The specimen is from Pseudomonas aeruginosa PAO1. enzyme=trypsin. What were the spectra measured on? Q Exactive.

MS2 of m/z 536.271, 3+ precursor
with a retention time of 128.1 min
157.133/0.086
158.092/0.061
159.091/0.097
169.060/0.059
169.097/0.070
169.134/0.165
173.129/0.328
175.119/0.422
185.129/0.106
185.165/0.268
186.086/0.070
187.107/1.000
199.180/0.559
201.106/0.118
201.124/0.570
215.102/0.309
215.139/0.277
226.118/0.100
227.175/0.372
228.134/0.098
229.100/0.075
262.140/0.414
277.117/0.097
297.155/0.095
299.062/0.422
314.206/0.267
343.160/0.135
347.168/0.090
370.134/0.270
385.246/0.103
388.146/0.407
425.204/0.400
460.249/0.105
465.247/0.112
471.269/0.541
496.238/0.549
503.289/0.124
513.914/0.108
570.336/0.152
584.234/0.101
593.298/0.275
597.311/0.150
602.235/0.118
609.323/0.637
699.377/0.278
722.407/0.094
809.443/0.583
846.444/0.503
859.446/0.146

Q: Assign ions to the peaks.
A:
mz,ion
262.140,y2
425.204,y3
496.238,y4
609.323,y5
722.407,y6
809.443,y7
503.289,y9++
215.102,b2
343.160,b3
602.235,b6
584.234,b6-H2O
187.107,a2
314.206,int(SLI)
385.246,int(SLIA)
388.146,int(QGSD)

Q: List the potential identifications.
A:
* DVQGSDPVSLIAYDK (near certain, 99%)

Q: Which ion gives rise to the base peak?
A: m/z 187.107 is identified as a2, representing the first 2 residues (DV), charge 1+, minus CO.

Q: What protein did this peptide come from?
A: Large ribosomal subunit protein uL4 (rplD, Q9HWD6), residues 170 to 184.

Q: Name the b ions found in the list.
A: b2, b3 and b6.

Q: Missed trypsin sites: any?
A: Missed cleavages: none.